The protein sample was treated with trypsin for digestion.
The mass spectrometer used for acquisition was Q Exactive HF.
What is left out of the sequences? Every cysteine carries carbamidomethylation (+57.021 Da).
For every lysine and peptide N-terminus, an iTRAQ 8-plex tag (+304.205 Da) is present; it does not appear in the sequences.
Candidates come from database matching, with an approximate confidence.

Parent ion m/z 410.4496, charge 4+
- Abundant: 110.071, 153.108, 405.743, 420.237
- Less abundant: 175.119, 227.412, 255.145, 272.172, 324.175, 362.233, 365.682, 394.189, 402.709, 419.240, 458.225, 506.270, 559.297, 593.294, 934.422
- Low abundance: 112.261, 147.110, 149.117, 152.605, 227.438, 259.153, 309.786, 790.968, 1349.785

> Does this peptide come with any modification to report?
Reportable modification: yes; oxidation on M9.

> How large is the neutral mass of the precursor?
The calculation (m/z − 1.00728) × 4 returns 1637.769 Da.

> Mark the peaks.
immonium H at 110.071; y(1) at 175.119; y(2)-NH3 at 255.145; y(2) at 272.172; b(1) at 362.233; b(4)^2 at 365.682; b(5)^2 at 394.189; y(3) at 419.240; b(6)^2 at 458.225; y(5)-CH4SO at 559.297; b(3) at 593.294

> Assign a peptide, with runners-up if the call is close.
GACHGQTGM[Oxidation]FPR [confident, 99%]

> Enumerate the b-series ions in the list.
b1, b3, b4, b5 and b6.

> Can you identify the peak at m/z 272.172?
m/z 272.172 is identified as y(2), representing the last 2 residues (PR), charge 1+.

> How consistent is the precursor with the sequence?
Calculation gives m/z 410.4500, hence an error of -1.0 ppm.